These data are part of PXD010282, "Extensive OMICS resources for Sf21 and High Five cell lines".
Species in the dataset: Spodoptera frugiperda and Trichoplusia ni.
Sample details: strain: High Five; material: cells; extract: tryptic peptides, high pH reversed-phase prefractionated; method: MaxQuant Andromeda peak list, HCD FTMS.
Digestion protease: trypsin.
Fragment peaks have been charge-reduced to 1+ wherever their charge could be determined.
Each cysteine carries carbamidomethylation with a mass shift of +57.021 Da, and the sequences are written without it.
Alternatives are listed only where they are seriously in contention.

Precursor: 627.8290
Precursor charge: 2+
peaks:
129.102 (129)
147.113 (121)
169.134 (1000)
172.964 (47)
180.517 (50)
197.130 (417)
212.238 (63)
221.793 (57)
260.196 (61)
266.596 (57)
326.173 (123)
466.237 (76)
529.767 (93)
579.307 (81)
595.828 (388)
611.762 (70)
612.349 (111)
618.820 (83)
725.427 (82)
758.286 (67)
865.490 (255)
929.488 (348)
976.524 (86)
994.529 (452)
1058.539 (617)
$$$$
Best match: PVEGM[Oxidation]LSHQLK
Certainty: 0.99
Modifications: oxidation on M5 | Bond coverage: 7 of 10 | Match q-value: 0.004
Fragment matches: 147.113 y1, 260.196 y2, 612.349 y5, 725.427 y6, 929.488 y8, 1058.539 y9, 529.767 y9 2+, 579.307 y10 2+, 197.130 b2, 326.173 b3, 129.102 y1-H2O, 865.490 y8-CH4SO, 994.529 y9-CH4SO, 169.134 a2, 595.828 precursor-CH4SO 2+, 618.820 precursor-H2O 2+